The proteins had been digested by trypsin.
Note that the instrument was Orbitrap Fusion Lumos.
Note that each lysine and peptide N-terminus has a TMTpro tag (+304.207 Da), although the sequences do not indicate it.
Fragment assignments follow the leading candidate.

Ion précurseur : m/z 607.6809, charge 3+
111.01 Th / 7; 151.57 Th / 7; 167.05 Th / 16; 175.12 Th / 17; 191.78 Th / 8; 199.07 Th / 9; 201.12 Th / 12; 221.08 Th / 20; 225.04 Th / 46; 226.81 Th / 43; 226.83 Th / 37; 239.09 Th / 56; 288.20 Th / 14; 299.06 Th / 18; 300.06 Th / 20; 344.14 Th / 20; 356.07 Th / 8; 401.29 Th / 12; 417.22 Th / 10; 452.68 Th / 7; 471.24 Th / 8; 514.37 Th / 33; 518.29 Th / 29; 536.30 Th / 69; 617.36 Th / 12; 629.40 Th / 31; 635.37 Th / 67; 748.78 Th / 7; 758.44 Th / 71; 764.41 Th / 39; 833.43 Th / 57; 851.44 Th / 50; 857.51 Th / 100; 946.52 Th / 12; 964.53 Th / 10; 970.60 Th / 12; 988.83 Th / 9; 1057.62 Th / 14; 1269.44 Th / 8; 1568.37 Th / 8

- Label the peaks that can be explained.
  175.12: y1+, 201.12: int. SI, 288.20: y2+, 344.14: int. VED, 401.29: y3+, 471.24: int. EDIL, 514.37: y4+, 518.29: b3-H2O+, 536.30: b3+, 617.36: b4-H2O+, 629.40: y5+, 635.37: b4+, 758.44: y6+, 764.41: b5+, 833.43: b6-H2O+, 851.44: b6+, 857.51: y7+, 946.52: b7-H2O+, 964.53: b7+, 970.60: y8+, 1057.62: y9+

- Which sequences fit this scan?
  GSSVESIVEDILIR
Assignment confidence: 99%

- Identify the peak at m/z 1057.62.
  The peak at m/z 1057.62 is y9+: the last 9 residues (SIVEDILIR), charge 1+.

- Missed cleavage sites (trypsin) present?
  No, none.